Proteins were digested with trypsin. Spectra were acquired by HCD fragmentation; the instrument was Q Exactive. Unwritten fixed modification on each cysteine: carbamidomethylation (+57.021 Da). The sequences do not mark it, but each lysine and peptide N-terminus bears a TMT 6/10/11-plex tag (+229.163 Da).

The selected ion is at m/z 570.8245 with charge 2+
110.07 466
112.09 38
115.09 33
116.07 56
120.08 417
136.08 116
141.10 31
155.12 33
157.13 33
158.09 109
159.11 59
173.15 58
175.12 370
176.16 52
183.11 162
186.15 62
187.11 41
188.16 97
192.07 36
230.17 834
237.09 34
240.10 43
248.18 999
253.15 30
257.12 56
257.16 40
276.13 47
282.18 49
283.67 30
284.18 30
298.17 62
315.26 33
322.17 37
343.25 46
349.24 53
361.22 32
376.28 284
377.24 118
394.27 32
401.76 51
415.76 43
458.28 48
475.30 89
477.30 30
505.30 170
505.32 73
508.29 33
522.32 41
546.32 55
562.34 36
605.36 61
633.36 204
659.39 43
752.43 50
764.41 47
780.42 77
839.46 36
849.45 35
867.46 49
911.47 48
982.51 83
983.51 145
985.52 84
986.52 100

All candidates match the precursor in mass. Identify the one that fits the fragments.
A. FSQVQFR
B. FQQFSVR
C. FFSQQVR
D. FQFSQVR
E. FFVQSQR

FQQFSVR, choice B. Matched b and y ions per candidate: 3 for A, 9 for B, 4 for C, 5 for D and 3 for E.

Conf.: secure
Annotation: y1 = 175.12; y3 = 361.22; y4 = 508.29; y6 = 764.41; b1 = 377.24; b2 = 505.30; b3 = 633.36; b4 = 780.42; b5 = 867.46; y1-NH3 = 158.09; y2-NH3 = 257.16; b5-H2O = 849.45; a1 = 349.24; a2 = 477.30; a3 = 605.36; a4 = 752.43; a5 = 839.46; R-NH3 immonium = 112.09; F immonium = 120.08; tag ion = 230.17